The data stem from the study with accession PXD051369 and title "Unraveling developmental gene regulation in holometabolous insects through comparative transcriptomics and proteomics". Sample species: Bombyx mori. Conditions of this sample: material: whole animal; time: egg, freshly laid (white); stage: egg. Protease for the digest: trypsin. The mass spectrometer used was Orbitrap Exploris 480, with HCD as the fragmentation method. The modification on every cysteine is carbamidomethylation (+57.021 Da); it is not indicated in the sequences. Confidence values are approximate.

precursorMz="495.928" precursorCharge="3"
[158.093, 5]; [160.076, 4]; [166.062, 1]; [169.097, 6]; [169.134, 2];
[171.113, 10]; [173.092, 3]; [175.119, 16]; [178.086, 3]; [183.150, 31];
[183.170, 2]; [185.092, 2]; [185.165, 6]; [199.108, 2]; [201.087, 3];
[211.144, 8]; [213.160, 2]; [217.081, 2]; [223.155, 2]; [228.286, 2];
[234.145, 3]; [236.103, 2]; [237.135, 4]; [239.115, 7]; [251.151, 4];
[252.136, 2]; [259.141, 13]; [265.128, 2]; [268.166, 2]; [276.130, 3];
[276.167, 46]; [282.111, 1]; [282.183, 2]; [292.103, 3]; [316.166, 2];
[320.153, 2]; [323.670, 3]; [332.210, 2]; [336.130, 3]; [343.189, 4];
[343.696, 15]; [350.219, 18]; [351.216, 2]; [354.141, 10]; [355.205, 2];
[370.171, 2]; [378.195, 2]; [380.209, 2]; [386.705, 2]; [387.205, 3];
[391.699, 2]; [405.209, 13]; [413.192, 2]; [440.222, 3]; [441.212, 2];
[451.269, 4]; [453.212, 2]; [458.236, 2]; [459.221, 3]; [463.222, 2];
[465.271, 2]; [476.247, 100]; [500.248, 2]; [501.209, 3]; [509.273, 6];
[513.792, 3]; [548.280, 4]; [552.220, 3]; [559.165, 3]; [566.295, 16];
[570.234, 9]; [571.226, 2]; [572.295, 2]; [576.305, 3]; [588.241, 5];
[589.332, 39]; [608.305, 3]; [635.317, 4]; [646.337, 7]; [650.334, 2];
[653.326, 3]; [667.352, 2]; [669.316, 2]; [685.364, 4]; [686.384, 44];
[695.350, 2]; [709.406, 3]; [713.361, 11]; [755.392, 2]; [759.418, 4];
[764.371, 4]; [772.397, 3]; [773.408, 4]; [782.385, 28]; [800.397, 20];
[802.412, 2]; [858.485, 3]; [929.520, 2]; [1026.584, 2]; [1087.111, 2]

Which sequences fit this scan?
LVHTDFSPIAETR - high

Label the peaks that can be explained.
y1-17 = 158.093; int(AE-28) = 173.092; y1 = 175.119; int(PI-28) = 183.150; int(SP) = 185.092; a2 = 185.165; int(AE) = 201.087; int(PI) = 211.144; b2 = 213.160; int(TD) = 217.081; int(VH) = 237.135; int(HT) = 239.115; y2-17 = 259.141; y2 = 276.167; int(PIA) = 282.183; b3-18 = 332.210; int(HTD-18) = 336.130; y6(2+) = 343.696; b3 = 350.219; int(HTD) = 354.141; b7-18(2+) = 391.699; y3 = 405.209; b8-18(2+) = 440.222; b4 = 451.269; int(VHTD) = 453.212; y4-18 = 458.236; y4-17 = 459.221; y4 = 476.247; int(HTDF) = 501.209; b5-18 = 548.280; b5 = 566.295; y5 = 589.332; a6 = 685.364; y6 = 686.384; b6-18 = 695.350; b6 = 713.361; a7 = 772.397; y7 = 773.408; b7-18 = 782.385; b7 = 800.397

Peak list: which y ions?
y1, y2, y3, y4, y5, y6 and y7.

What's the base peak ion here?
The peak at m/z 476.247 belongs to y4, i.e. the last 4 residues (AETR), charge 1+.